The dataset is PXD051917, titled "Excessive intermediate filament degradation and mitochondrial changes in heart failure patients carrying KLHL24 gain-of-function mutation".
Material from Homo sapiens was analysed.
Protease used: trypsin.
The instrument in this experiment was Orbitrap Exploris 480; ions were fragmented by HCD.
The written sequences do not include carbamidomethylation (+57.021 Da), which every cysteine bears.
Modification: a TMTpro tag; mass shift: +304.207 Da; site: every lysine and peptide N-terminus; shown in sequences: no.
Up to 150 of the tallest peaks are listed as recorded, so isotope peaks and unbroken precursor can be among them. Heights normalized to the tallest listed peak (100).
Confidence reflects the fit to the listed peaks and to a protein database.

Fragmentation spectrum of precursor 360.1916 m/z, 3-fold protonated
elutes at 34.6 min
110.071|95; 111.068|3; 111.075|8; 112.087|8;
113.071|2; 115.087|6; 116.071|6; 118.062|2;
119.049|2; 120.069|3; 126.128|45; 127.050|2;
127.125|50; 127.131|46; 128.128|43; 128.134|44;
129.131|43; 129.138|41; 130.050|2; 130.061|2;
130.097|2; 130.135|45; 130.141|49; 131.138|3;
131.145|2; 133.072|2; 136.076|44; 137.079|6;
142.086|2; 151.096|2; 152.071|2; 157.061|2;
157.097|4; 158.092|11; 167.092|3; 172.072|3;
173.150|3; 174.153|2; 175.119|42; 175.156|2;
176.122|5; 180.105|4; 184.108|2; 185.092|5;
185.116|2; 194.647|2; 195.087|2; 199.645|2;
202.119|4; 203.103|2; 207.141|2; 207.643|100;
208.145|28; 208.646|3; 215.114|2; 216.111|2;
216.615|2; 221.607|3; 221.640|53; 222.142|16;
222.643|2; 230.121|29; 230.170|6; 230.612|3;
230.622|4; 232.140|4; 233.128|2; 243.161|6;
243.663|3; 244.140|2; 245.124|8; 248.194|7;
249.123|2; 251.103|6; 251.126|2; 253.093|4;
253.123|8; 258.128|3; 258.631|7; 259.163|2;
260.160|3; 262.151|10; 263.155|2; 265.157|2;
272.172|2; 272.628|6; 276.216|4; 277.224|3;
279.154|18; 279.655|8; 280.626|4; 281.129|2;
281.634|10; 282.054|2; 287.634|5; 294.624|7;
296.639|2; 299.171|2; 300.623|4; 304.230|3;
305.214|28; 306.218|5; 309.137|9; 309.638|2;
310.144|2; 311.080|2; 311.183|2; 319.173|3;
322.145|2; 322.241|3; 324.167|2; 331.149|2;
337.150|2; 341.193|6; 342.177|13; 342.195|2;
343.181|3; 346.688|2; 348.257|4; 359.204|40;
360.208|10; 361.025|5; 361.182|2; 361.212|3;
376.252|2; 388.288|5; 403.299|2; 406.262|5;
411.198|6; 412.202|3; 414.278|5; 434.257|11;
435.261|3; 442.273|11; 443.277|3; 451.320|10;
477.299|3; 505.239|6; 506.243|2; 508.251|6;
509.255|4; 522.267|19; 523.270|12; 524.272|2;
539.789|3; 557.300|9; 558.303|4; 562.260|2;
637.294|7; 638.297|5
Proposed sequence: CGDAVPR [very weak, 25%]
Measured neutral mass: 1077.553 Da
Interpreted peaks: 175.119 [y1] | 272.172 [y2] | 442.273 [y4] | 221.640 [y4++] | 557.300 [y5] | 279.154 [y5++] | 522.267 [b2] | 637.294 [b3] | 158.092 [y1-NH3] | 112.087 [imm R-NH3] | 305.214 [tag ion] | 126.128 [reporter] | 127.125 [reporter] | 127.131 [reporter] | 128.128 [reporter] | 128.134 [reporter] | 129.131 [reporter] | 129.138 [reporter] | 130.135 [reporter] | 130.141 [reporter] | 131.138 [reporter] | 131.145 [reporter] | 176.122 [y1 isotope] | 222.142 [y4++ isotope] | 222.643 [y4++ 2nd isotope] | 279.655 [y5++ isotope] | 306.218 [tag ion isotope] | 443.277 [y4 isotope] | 523.270 [b2 isotope] | 524.272 [b2 2nd isotope] | 558.303 [y5 isotope] | 638.297 [b3 isotope]